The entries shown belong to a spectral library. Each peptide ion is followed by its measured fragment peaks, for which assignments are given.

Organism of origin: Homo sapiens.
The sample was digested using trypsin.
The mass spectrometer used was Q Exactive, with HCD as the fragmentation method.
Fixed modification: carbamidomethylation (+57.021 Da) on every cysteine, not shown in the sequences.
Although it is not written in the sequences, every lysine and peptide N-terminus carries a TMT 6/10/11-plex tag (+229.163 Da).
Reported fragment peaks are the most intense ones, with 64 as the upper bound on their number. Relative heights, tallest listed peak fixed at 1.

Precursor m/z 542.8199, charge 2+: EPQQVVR
155.08|0.05;158.09|0.17 (y(1)-NH3);173.15|0.06;175.12|0.73 (y(1));176.16|0.06
177.10|0.05;186.15|0.05;188.16|0.07;212.10|0.04;217.12|0.06
226.12|0.20 (internal-PQ);230.17|0.94 (tag ion);237.14|0.11;248.18|0.28;257.16|0.14 (y(2)-NH3)
274.19|0.04 (y(2));278.67|0.03;291.22|0.03;292.67|0.17;317.20|0.04
318.21|0.03;327.20|0.04 (internal-QVV);331.22|0.41 (a(1));341.89|0.03;343.43|0.03
354.18|0.28 (internal-PQQ);356.69|0.13;359.21|0.72 (b(1));363.23|0.03;368.21|0.08
376.28|0.27;395.74|0.07;406.27|0.06;406.77|0.08;414.09|0.03
434.77|0.04;444.64|0.04;453.25|0.17 (internal-PQQV);456.26|0.06 (b(2));473.29|0.12
473.33|0.45;479.26|0.03;484.29|0.05 (y(4)-NH3);494.10|0.04;498.75|0.04
499.26|0.06;584.33|0.28 (b(3));591.21|0.04;656.36|0.04;684.39|0.07 (a(4))
709.40|0.13 (y(6)-NH3);712.38|0.65 (b(4));726.33|0.04;726.42|1.00 (y(6));783.45|0.08 (a(5))
792.15|0.05;811.45|0.24 (b(5));910.52|0.05 (b(6));913.49|0.05;926.45|0.21
927.51|0.50;929.46|0.14;930.52|0.48;931.51|0.06
Match confidence: confident

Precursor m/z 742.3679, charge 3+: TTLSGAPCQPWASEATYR
125.07|0.08;136.08|0.12 (imm. Y);158.09|0.05 (y(1)-NH3);159.09|0.12 (imm. W);167.08|0.09
175.12|0.25 (y(1));178.06|0.07;184.11|0.05;226.12|0.05 (internal-QP);230.10|0.19 (internal-PC-CO)
230.17|0.30 (tag ion);242.19|0.05;248.18|0.16;254.16|0.05;256.14|0.17 (internal-PW-CO)
258.09|0.31 (internal-PC);275.12|0.17;284.12|0.11;284.14|0.13 (internal-PW);289.10|0.15 (internal-CQ)
295.14|0.10;321.16|0.05 (y(2)-NH3);331.22|0.12 (b(1));338.18|0.06 (y(2));345.22|0.07
355.18|0.07 (internal-PWA);376.28|0.17;386.15|0.25 (internal-PCQ);432.27|0.18 (b(2));439.23|0.04 (y(3))
473.33|0.09;510.27|0.18 (y(4));517.35|0.07 (a(3));545.35|0.20 (b(3));554.28|0.12
577.38|0.05;632.38|0.22 (b(4));661.41|0.05 (a(5));670.85|0.11;671.40|0.11 (b(5)-H2O)
688.41|0.05;689.40|0.83 (b(5));694.35|0.04;726.34|0.27 (y(6));732.45|0.44 (a(6))
760.44|1.00 (b(6));787.44|0.06;797.38|0.41 (y(7));805.49|0.29;838.43|0.06
905.51|0.10;939.48|0.05;983.46|0.23 (y(8));989.53|0.05 (a(8));1017.53|0.04 (b(8))
1036.53|0.16;1062.51|0.04 (y(9)-H2O);1080.51|0.81 (y(9));1088.61|0.05;1117.59|0.05 (a(9))
1145.59|0.05 (b(9));1191.54|0.10 (y(10)-NH3);1208.57|0.07 (y(10));1209.57|0.07 (y(10) iso1)
Match confidence: confident